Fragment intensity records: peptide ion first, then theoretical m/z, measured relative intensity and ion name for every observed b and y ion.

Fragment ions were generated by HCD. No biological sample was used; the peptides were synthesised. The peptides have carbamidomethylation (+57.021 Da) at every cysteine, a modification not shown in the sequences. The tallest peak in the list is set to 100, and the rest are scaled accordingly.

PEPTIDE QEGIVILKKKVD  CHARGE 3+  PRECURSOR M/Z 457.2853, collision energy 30
mz=134.045; i=7; ion=y1
mz=233.113; i=8; ion=y2
mz=258.108; i=5; ion=b2
mz=309.203; i=6; ion=y5++
mz=361.208; i=12; ion=y3
mz=365.745; i=23; ion=y6++
mz=422.287; i=41; ion=y7++
mz=428.214; i=1; ion=b4
mz=471.821; i=100; ion=y8++
mz=489.303; i=22; ion=y4
mz=527.282; i=3; ion=b5
mz=528.363; i=10; ion=y9++
mz=556.874; i=82; ion=y10++
mz=617.398; i=27; ion=y5
mz=621.395; i=9; ion=y11++
mz=640.366; i=1; ion=b6
mz=730.482; i=28; ion=y6
mz=843.566; i=11; ion=y7
mz=942.635; i=4; ion=y8

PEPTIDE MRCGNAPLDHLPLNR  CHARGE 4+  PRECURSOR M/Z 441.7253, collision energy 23
mz=175.119; i=1; ion=y1
mz=250.153; i=11; ion=y4++
mz=289.162; i=2; ion=y2
mz=306.695; i=2; ion=y5++
mz=310.126; i=9; ion=b5++
mz=345.644; i=13; ion=b6++
mz=358.873; i=21; ion=y9+++
mz=375.224; i=3; ion=y6++
mz=382.552; i=3; ion=y10+++
mz=394.171; i=1; ion=b7++
mz=402.246; i=2; ion=y3
mz=432.738; i=9; ion=y7++
mz=489.280; i=18; ion=y8++
mz=499.299; i=33; ion=y4
mz=505.201; i=3; ion=b4
mz=537.806; i=100; ion=y9++
mz=544.951; i=4; ion=y14+++
mz=573.325; i=9; ion=y10++
mz=576.755; i=5; ion=b10++
mz=612.383; i=4; ion=y5
mz=619.244; i=17; ion=b5
mz=633.298; i=1; ion=b11++
mz=690.281; i=12; ion=b6
mz=749.442; i=3; ion=y6
mz=864.469; i=3; ion=y7

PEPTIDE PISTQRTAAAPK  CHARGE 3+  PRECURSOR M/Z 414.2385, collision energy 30
mz=147.113; i=15; ion=y1
mz=211.144; i=14; ion=b2
mz=244.166; i=67; ion=y2
mz=298.176; i=3; ion=b3
mz=315.203; i=7; ion=y3
mz=386.240; i=3; ion=y4
mz=392.719; i=2; ion=b7++
mz=421.746; i=2; ion=y8++
mz=428.238; i=6; ion=b8++
mz=457.277; i=1; ion=y5
mz=463.756; i=17; ion=b9++
mz=472.270; i=6; ion=y9++
mz=499.275; i=7; ion=b10++
mz=515.786; i=100; ion=y10++
mz=558.325; i=1; ion=y6
mz=572.328; i=53; ion=y11++
mz=842.484; i=1; ion=y8
mz=855.468; i=1; ion=b8
mz=926.505; i=4; ion=b9
mz=997.543; i=2; ion=b10
mz=1030.564; i=2; ion=y10

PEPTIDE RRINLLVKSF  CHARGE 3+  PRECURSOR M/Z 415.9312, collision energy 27
mz=166.086; i=36; ion=y1
mz=253.118; i=26; ion=y2
mz=313.210; i=2; ion=b2
mz=381.213; i=2; ion=y3
mz=383.756; i=19; ion=b6++
mz=433.290; i=32; ion=b7++
mz=480.282; i=4; ion=y4
mz=497.338; i=100; ion=b8++
mz=540.854; i=11; ion=b9++
mz=766.505; i=4; ion=b6
mz=865.573; i=4; ion=b7

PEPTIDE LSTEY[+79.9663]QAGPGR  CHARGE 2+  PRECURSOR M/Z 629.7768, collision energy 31
mz=175.119; i=8; ion=y1
mz=201.123; i=18; ion=b2
mz=232.140; i=4; ion=y2
mz=302.171; i=2; ion=b3
mz=329.193; i=45; ion=y3
mz=386.215; i=100; ion=y4
mz=431.214; i=3; ion=b4
mz=457.252; i=60; ion=y5
mz=479.195; i=11; ion=y8++
mz=529.719; i=51; ion=y9++
mz=573.235; i=10; ion=y10++
mz=585.310; i=46; ion=y6
mz=674.243; i=3; ion=b5
mz=802.302; i=2; ion=b6
mz=828.340; i=91; ion=y7
mz=873.339; i=3; ion=b7
mz=957.383; i=40; ion=y8
mz=1058.430; i=49; ion=y9
mz=1145.462; i=28; ion=y10

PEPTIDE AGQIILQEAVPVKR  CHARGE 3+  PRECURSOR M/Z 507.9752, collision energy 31
mz=129.066; i=30; ion=b2
mz=175.119; i=12; ion=y1
mz=250.171; i=27; ion=y4++
mz=257.124; i=83; ion=b3
mz=299.705; i=4; ion=y5++
mz=303.214; i=4; ion=y2
mz=335.224; i=2; ion=y6++
mz=370.208; i=22; ion=b4
mz=399.745; i=7; ion=y7++
mz=402.282; i=3; ion=y3
mz=463.775; i=35; ion=y8++
mz=483.293; i=8; ion=b5
mz=499.335; i=100; ion=y4
mz=520.317; i=75; ion=y9++
mz=576.859; i=66; ion=y10++
mz=596.377; i=2; ion=b6
mz=598.404; i=17; ion=y5
mz=633.401; i=41; ion=y11++
mz=669.441; i=23; ion=y6
mz=697.430; i=4; ion=y12++
mz=725.941; i=8; ion=y13++
mz=798.483; i=31; ion=y7
mz=853.478; i=2; ion=b8
mz=924.515; i=1; ion=b9
mz=926.542; i=18; ion=y8
mz=1039.626; i=11; ion=y9
mz=1152.710; i=2; ion=y10

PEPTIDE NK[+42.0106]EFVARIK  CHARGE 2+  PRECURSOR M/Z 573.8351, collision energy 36
mz=147.113; i=15; ion=y1
mz=285.156; i=67; ion=b2
mz=414.198; i=8; ion=b3
mz=416.298; i=7; ion=y3
mz=487.335; i=22; ion=y4
mz=586.404; i=28; ion=y5
mz=733.472; i=61; ion=y6
mz=862.515; i=100; ion=y7

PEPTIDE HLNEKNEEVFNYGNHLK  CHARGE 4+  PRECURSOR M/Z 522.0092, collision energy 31
mz=147.113; i=31; ion=y1
mz=251.150; i=38; ion=b2
mz=260.197; i=14; ion=y2
mz=311.669; i=3; ion=b5++
mz=365.193; i=15; ion=b3
mz=366.195; i=24; ion=y6++
mz=368.690; i=11; ion=b6++
mz=397.256; i=14; ion=y3
mz=423.217; i=6; ion=y7++
mz=433.212; i=19; ion=b7++
mz=494.236; i=31; ion=b4
mz=497.733; i=47; ion=b8++
mz=511.299; i=10; ion=y4
mz=547.267; i=69; ion=b9++
mz=568.320; i=100; ion=y5
mz=612.295; i=13; ion=y15+++
mz=620.801; i=17; ion=b10++
mz=622.331; i=14; ion=b5
mz=677.823; i=20; ion=b11++
mz=731.383; i=56; ion=y6
mz=845.426; i=30; ion=y7
mz=992.495; i=11; ion=y8
mz=994.459; i=6; ion=b8

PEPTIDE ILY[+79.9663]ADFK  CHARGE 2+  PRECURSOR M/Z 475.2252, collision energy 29
mz=147.113; i=37; ion=y1
mz=227.175; i=18; ion=b2
mz=294.181; i=99; ion=y2
mz=409.208; i=7; ion=y3
mz=418.683; i=11; ion=y6++
mz=470.205; i=5; ion=b3
mz=480.245; i=14; ion=y4
mz=541.242; i=4; ion=b4
mz=656.269; i=13; ion=b5
mz=723.275; i=94; ion=y5
mz=836.359; i=100; ion=y6

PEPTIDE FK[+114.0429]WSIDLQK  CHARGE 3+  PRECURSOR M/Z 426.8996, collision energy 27
mz=147.113; i=12; ion=y1
mz=275.171; i=12; ion=y2
mz=388.255; i=23; ion=y3
mz=390.214; i=11; ion=b2
mz=503.282; i=100; ion=y4
mz=566.311; i=5; ion=y8++
mz=576.293; i=5; ion=b3
mz=616.366; i=21; ion=y5
mz=663.325; i=29; ion=b4
mz=703.398; i=22; ion=y6
mz=889.478; i=10; ion=y7
mz=891.436; i=4; ion=b6

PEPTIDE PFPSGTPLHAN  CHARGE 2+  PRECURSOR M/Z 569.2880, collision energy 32
mz=133.061; i=2; ion=y1
mz=204.098; i=6; ion=y2
mz=245.128; i=63; ion=b2
mz=341.157; i=23; ion=y3
mz=429.213; i=2; ion=b4
mz=447.227; i=100; ion=y9++
mz=454.241; i=1; ion=y4
mz=467.743; i=2; ion=b9++
mz=520.762; i=12; ion=y10++
mz=551.294; i=41; ion=y5
mz=587.282; i=2; ion=b6
mz=652.341; i=3; ion=y6
mz=709.363; i=16; ion=y7
mz=796.395; i=30; ion=y8
mz=893.448; i=98; ion=y9
mz=1040.516; i=4; ion=y10

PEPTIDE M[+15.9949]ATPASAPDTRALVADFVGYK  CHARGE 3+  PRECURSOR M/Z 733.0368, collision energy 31
mz=147.113; i=3; ion=y1
mz=219.080; i=48; ion=b2
mz=310.176; i=4; ion=y2
mz=320.127; i=14; ion=b3
mz=367.198; i=11; ion=y3
mz=466.266; i=3; ion=y4
mz=613.334; i=6; ion=y5
mz=670.372; i=25; ion=y12++
mz=728.361; i=2; ion=y6
mz=776.412; i=11; ion=y14++
mz=799.398; i=2; ion=y7
mz=811.930; i=6; ion=y15++
mz=855.446; i=19; ion=y16++
mz=890.965; i=12; ion=y17++
mz=898.467; i=1; ion=y8
mz=939.491; i=100; ion=y18++
mz=990.015; i=13; ion=y19++
mz=1025.534; i=2; ion=y20++
mz=1339.737; i=3; ion=y12
mz=1551.817; i=3; ion=y14